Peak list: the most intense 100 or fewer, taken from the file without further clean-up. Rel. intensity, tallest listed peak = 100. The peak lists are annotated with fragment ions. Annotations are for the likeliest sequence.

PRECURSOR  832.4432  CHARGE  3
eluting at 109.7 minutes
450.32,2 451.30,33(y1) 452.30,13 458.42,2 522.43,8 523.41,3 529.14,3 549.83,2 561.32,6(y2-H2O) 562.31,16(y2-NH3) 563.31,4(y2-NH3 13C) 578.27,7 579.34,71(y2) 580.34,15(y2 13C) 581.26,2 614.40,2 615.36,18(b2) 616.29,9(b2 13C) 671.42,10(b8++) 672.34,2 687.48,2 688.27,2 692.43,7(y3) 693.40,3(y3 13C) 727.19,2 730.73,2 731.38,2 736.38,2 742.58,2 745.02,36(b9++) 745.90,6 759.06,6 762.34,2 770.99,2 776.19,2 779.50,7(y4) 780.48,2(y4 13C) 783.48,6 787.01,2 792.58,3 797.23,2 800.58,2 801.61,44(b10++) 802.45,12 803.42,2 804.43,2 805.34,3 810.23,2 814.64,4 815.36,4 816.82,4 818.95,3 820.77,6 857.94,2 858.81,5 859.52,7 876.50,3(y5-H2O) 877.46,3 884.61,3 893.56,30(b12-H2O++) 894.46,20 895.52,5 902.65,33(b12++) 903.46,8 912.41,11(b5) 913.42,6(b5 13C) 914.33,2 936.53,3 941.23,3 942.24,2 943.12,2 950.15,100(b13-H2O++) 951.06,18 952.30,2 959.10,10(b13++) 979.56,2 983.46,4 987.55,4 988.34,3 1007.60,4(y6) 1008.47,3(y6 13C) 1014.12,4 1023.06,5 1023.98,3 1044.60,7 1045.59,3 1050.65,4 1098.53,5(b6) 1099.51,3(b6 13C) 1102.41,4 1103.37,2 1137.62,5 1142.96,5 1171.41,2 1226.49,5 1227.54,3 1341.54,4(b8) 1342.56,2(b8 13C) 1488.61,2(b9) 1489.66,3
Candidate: [TMTpro]-FYPAEWQDFLDSLQK[TMTpro]
Match probability: 99%
Molecular formula: C106[13C]14H173N21[15N]4O32
Mass error: +1.9 ppm
Intensity explained: 63%
Bond coverage: 10 of 14
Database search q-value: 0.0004
Source protein: Nucleolar protein 16 (NOP16, Q9Y3C1)
Location: 158-172
Species: Homo sapiens
Order not fixed by the main ion series: F1-Y2, P3-E5, Q7-D8

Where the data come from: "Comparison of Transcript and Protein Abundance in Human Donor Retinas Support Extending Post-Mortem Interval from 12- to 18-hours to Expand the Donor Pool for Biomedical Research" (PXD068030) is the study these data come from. Biological source: Homo sapiens. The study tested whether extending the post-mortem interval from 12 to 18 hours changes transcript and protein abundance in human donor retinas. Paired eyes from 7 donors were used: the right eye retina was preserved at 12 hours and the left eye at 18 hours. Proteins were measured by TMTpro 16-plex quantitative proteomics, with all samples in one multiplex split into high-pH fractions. Conditions of this sample: material: retina (macular punch inferior to fovea); mixed in multiplex: post-mortem interval 12 h and 18 h, 7 donors; fraction: high pH fraction 34% acetonitrile. The protease used was trypsin. Acquisition details: instrument Orbitrap Eclipse, fragmentation CID. Fragments were measured at unit resolution, so match them within 0.5 m/z.